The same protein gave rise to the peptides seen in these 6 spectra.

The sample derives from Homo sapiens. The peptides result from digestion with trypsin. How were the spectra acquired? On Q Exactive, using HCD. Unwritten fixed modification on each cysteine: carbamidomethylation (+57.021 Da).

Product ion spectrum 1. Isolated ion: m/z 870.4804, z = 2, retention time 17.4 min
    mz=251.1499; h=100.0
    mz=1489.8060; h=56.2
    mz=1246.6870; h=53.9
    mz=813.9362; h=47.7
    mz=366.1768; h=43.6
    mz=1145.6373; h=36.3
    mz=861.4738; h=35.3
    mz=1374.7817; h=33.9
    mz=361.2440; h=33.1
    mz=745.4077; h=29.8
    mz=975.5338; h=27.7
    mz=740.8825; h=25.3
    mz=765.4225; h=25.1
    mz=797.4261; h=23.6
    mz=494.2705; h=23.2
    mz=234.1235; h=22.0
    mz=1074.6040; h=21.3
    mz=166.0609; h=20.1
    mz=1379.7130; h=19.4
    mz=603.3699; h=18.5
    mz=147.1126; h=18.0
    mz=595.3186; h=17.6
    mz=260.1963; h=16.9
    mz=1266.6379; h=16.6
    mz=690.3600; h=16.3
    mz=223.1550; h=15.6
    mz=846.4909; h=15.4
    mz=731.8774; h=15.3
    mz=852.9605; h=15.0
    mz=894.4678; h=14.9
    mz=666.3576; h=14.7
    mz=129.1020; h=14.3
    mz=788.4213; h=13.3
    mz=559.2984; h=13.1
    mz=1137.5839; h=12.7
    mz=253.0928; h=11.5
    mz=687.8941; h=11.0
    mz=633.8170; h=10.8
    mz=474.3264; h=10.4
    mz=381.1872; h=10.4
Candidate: LHDKTAVEKDEITLK
Probability: 99%
Also possible: none
Fragment assignments: 129.1020 is y1-18; 147.1126 is y1; 223.1550 is a2; 251.1499 is b2; 253.0928 is internal-HD; 260.1963 is y2; 361.2440 is y3; 366.1768 is b3; 381.1872 is internal-HDK; 474.3264 is y4; 494.2705 is b4; 595.3186 is b5; 603.3699 is y5; 633.8170 is b11(2+); 666.3576 is b6; 687.8941 is y12(2+); 690.3600 is b12(2+); 731.8774 is b13-18(2+); 740.8825 is b13(2+); 745.4077 is y13(2+); 765.4225 is b7; 788.4213 is b14-18(2+); 797.4261 is b14(2+); 813.9362 is y14(2+); 846.4909 is y7; 861.4738 is p-18(2+); 894.4678 is b8; 975.5338 is y8; 1074.6040 is y9; 1137.5839 is b10; 1145.6373 is y10; 1246.6870 is y11; 1266.6379 is b11; 1374.7817 is y12; 1379.7130 is b12; 1489.8060 is y13

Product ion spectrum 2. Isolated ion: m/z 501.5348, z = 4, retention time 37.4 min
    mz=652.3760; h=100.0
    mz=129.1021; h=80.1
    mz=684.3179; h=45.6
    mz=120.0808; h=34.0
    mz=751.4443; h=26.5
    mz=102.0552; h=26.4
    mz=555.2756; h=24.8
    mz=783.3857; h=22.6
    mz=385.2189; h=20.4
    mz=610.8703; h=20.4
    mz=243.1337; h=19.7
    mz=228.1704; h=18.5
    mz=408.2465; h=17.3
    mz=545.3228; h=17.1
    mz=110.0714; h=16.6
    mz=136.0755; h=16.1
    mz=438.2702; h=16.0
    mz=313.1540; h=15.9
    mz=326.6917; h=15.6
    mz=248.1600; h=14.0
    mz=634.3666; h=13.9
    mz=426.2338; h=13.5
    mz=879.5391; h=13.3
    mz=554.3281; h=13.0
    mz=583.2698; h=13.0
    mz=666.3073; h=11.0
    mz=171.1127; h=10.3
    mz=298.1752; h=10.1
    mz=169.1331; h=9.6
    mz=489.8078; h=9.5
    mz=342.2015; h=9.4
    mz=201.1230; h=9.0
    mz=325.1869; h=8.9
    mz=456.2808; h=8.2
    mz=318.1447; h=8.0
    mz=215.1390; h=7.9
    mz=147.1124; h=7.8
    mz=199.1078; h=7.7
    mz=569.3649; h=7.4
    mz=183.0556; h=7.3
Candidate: TPVQEEVIEVKVPAVHTK
Probability: 98%
Also possible: none
Fragment assignments: 102.0552 is immonium E; 110.0714 is immonium H; 129.1021 is y1-18; 147.1124 is y1; 171.1127 is a2; 199.1078 is b2; 215.1390 is internal-IE-28; 228.1704 is internal-VK; 243.1337 is internal-IE; 248.1600 is y2; 298.1752 is b3; 325.1869 is internal-PVQ; 326.6917 is y6(2+); 342.2015 is internal-EVI; 385.2189 is y3; 426.2338 is b4; 456.2808 is internal-EVKV; 489.8078 is y9(2+); 545.3228 is y10-18(2+); 554.3281 is y10(2+); 555.2756 is b5; 583.2698 is internal-PVQEE; 610.8703 is y11(2+); 634.3666 is y6-18; 652.3760 is y6; 666.3073 is b6-18; 684.3179 is b6; 751.4443 is y7; 783.3857 is b7; 879.5391 is y8

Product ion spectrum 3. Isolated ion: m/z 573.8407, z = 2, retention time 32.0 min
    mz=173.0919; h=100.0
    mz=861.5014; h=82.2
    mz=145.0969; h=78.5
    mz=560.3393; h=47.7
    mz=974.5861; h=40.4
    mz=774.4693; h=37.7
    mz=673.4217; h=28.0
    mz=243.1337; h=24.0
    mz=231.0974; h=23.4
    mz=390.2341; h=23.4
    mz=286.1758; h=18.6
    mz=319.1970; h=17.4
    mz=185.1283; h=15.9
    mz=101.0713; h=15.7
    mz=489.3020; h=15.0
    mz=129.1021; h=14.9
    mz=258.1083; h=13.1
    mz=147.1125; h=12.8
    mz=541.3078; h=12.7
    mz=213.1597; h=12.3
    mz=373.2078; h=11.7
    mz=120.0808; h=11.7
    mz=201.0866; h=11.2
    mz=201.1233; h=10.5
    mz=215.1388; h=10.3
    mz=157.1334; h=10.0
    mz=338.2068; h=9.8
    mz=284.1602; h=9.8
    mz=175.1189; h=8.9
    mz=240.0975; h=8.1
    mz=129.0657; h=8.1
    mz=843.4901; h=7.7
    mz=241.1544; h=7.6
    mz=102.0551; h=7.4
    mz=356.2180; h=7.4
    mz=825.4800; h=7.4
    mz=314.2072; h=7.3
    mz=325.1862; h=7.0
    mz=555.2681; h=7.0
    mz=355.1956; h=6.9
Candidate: TALSTIAVATAK
Probability: 99%
Also possible: none
Fragment assignments: 129.1021 is y1-18; 145.0969 is a2; 147.1125 is y1; 157.1334 is internal-AL-28; 173.0919 is b2; 185.1283 is internal-AL; 201.1233 is y2-17; 215.1388 is internal-TI; 286.1758 is b3; 319.1970 is y3; 355.1956 is b4-18; 373.2078 is b4; 390.2341 is y4; 489.3020 is y5; 560.3393 is y6; 673.4217 is y7; 774.4693 is y8; 843.4901 is y9-18; 861.5014 is y9; 974.5861 is y10

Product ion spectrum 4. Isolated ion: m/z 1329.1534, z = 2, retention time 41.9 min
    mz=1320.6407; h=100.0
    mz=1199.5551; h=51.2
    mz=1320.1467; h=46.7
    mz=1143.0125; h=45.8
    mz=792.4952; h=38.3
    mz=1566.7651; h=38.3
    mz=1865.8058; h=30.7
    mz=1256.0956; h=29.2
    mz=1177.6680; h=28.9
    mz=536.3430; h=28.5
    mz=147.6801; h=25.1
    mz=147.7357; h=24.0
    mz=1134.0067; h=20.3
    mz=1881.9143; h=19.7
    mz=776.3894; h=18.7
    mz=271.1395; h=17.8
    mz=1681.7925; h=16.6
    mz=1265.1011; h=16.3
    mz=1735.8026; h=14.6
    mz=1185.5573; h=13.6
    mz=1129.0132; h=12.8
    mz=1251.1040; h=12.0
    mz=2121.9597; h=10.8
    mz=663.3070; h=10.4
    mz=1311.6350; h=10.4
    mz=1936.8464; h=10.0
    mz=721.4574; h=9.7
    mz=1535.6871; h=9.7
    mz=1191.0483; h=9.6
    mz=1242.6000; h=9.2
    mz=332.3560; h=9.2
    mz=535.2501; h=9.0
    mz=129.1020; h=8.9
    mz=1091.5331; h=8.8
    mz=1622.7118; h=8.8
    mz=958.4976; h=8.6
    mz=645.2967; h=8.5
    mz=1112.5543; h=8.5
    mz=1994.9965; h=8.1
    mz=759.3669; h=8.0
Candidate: GVNYTQLSIDNCDRNDAGKYILK
Probability: 99%
Also possible: none
Fragment assignments: 129.1020 is a2; 271.1395 is b3; 535.2501 is b5; 536.3430 is y4; 645.2967 is b6-18; 663.3070 is b6; 721.4574 is y6; 759.3669 is b7-17; 776.3894 is b7; 792.4952 is y7; 958.4976 is b9-18; 1091.5331 is b10; 1112.5543 is y19(2+); 1134.0067 is b20-18(2+); 1143.0125 is b20(2+); 1177.6680 is y10; 1191.0483 is b21-17(2+); 1199.5551 is b21(2+); 1242.6000 is y21-17(2+); 1251.1040 is y21(2+); 1256.0956 is b22(2+); 1320.1467 is p-18(2+); 1320.6407 is p-17(2+); 1566.7651 is y13; 1681.7925 is y14; 1865.8058 is b16; 1881.9143 is y16; 1936.8464 is b17; 1994.9965 is y17; 2121.9597 is b19

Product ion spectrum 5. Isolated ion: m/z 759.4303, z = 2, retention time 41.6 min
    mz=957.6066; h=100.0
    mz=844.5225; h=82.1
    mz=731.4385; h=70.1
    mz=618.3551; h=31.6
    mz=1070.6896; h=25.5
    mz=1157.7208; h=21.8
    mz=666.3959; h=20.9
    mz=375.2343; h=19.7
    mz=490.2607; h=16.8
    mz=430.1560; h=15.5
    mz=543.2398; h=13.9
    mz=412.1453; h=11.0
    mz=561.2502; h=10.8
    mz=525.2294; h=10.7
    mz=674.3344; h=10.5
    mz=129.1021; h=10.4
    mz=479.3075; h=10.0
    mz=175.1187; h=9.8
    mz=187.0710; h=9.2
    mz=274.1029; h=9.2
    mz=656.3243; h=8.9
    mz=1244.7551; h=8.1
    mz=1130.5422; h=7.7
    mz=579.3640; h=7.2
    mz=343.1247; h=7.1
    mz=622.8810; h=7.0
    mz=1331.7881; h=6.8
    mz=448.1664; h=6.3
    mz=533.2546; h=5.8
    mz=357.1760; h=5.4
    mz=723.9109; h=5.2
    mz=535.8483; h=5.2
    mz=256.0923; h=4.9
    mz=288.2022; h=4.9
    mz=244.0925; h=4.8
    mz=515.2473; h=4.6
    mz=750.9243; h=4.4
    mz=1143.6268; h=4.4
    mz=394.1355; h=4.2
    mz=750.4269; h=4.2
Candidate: ADSSSILIIKDVTR
Probability: 99%
Also possible: none
Fragment assignments: 175.1187 is y1; 187.0710 is b2; 256.0923 is b3-18; 274.1029 is b3; 343.1247 is b4-18; 375.2343 is y3; 430.1560 is b5-18; 448.1664 is b5; 479.3075 is y8(2+); 490.2607 is y4; 533.2546 is a6; 535.8483 is y9(2+); 543.2398 is b6-18; 561.2502 is b6; 579.3640 is y10(2+); 618.3551 is y5; 622.8810 is y11(2+); 656.3243 is b7-18; 666.3959 is y12(2+); 674.3344 is b7; 723.9109 is y13(2+); 731.4385 is y6; 750.4269 is p-18(2+); 750.9243 is p-18(2+) M+1; 844.5225 is y7; 957.6066 is y8; 1070.6896 is y9; 1143.6268 is b11; 1157.7208 is y10; 1244.7551 is y11; 1331.7881 is y12

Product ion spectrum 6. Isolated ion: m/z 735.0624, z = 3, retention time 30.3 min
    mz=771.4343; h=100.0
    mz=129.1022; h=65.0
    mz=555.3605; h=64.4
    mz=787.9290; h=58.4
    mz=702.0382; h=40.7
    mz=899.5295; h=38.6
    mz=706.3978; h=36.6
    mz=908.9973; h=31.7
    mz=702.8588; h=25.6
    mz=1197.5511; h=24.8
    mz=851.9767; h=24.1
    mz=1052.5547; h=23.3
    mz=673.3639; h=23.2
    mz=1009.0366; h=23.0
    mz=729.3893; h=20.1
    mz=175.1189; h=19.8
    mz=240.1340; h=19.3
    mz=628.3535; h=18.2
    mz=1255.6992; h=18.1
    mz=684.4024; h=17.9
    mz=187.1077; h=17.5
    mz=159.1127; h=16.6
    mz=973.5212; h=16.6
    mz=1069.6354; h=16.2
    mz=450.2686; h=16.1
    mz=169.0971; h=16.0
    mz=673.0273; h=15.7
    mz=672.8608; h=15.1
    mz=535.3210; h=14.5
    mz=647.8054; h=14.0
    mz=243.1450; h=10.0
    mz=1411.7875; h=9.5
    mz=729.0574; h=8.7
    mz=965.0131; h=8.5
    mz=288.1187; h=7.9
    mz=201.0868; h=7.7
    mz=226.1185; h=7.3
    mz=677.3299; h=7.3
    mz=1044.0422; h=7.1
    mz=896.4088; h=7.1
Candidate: VSAENKYGVGEGLKSEPIVAR
Probability: 99%
Also possible: none
Fragment assignments: 159.1127 is a2; 169.0971 is b2-18; 175.1189 is y1; 187.1077 is b2; 201.0868 is internal-AE; 240.1340 is b3-18; 243.1450 is internal-NK; 288.1187 is internal-SAE; 450.2686 is y8(2+); 535.3210 is y10(2+); 555.3605 is y5; 628.3535 is y12(2+); 673.0273 is y19(3+); 673.3639 is y19(3+) M+1; 684.4024 is y6; 702.0382 is y20(3+); 706.3978 is y14(2+); 729.0574 is p-18(3+); 729.3893 is p-17(3+); 771.4343 is y7; 787.9290 is y15(2+); 851.9767 is y16(2+); 899.5295 is y8; 908.9973 is y17(2+); 965.0131 is y18-17(2+); 973.5212 is y18(2+); 1009.0366 is y19(2+); 1044.0422 is y20-17(2+); 1052.5547 is y20(2+); 1069.6354 is y10; 1255.6992 is y12; 1411.7875 is y14

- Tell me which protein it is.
  Titin (TTN, Q8WZ42).